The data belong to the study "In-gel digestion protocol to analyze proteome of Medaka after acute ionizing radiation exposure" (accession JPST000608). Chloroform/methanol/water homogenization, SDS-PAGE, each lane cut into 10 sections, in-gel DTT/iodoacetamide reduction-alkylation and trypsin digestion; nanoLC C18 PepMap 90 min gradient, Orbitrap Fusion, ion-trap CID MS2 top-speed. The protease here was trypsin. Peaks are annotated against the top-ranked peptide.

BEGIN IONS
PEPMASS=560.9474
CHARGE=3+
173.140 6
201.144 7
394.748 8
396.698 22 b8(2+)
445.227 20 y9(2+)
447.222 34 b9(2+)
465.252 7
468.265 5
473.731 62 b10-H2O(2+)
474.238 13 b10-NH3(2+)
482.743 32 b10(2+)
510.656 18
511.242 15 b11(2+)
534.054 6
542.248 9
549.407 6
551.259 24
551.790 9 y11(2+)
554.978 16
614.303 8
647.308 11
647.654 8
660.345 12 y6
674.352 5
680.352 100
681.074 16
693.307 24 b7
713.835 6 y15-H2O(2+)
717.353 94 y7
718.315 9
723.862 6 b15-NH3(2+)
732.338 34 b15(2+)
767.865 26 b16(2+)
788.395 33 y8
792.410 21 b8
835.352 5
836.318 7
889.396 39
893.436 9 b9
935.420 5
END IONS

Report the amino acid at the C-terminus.
Lysine [K].

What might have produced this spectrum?
HVGDLGNVTAGDNNVAK
Confidence in the match: very high, 99%

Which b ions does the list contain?
b7, b8, b9, b10, b11, b15 and b16.

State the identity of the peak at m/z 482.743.
The signal at m/z 482.743 corresponds to b10(2+), namely the first 10 residues (HVGDLGNVTA), charge 2+.

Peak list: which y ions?
y6, y7, y8, y9 and y11.